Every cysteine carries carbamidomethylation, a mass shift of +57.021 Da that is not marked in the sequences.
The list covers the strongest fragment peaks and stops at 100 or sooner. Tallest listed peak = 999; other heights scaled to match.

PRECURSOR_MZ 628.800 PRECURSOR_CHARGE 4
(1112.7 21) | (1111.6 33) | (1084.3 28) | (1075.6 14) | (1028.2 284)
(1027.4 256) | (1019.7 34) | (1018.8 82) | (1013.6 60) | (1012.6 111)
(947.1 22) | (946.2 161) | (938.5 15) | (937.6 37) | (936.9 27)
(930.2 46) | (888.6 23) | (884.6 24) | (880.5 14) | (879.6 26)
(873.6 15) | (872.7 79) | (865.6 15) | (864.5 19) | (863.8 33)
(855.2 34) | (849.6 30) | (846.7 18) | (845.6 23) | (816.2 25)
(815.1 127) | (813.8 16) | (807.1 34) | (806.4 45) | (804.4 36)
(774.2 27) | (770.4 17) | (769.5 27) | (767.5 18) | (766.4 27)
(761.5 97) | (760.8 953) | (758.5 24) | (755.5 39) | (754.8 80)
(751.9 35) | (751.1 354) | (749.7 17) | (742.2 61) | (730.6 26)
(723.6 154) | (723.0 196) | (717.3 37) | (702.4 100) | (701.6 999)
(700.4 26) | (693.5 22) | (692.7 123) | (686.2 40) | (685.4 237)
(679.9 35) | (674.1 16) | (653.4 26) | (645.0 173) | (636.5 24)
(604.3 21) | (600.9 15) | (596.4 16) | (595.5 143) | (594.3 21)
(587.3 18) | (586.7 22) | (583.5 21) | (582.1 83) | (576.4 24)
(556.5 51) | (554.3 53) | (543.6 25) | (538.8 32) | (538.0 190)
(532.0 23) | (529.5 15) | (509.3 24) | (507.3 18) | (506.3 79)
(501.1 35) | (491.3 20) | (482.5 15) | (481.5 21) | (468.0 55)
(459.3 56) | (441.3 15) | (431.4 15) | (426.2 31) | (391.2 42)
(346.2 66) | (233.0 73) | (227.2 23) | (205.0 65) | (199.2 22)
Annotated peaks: none made
Best hit: unassigned
Measured neutral mass: 2511.171 Da

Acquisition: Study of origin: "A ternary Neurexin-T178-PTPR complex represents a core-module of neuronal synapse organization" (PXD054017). Species in the dataset: Mus musculus and Rattus norvegicus. Sample conditions: material: brain membrane fraction; genotype: HA-CBLN1 knock-in; treatment: affinity purification with anti-HA-CBLN1; method: Orbitrap Elite, CID top10. enzyme=trypsin. Fragment tolerance: 0.5 m/z.